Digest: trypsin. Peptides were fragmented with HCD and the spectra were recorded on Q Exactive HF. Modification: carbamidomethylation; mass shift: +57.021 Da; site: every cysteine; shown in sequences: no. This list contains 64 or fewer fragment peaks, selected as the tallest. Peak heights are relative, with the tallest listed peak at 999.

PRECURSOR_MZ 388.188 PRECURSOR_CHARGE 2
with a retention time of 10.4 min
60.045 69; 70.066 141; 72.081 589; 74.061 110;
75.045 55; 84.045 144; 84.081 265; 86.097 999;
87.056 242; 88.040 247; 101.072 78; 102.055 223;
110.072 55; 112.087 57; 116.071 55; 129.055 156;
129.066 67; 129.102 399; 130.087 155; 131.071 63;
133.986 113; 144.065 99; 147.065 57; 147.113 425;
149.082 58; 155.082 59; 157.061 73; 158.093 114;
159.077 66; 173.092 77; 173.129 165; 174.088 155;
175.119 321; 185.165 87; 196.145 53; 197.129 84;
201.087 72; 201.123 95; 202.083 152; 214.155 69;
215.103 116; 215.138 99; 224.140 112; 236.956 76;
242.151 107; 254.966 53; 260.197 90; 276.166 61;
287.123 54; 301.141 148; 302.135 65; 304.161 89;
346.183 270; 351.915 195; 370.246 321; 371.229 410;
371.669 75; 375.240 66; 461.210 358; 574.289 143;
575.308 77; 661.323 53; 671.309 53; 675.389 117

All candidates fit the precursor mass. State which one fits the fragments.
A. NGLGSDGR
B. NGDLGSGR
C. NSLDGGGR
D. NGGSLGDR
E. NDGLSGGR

C. b and y ions matched to peaks: 2 for A, 2 for B, 6 for C, 2 for D and 2 for E.

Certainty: confident, 99%
Peak identities: 175.119 y1 | 346.183 y4 | 461.210 y5 | 574.289 y6 | 661.323 y7 | 202.083 b2 | 158.093 y1-NH3 | 87.056 a1 | 174.088 a2 | 60.045 imm(S) | 86.097 imm(L/I) | 88.040 imm(D) | 112.087 imm(R-NH3)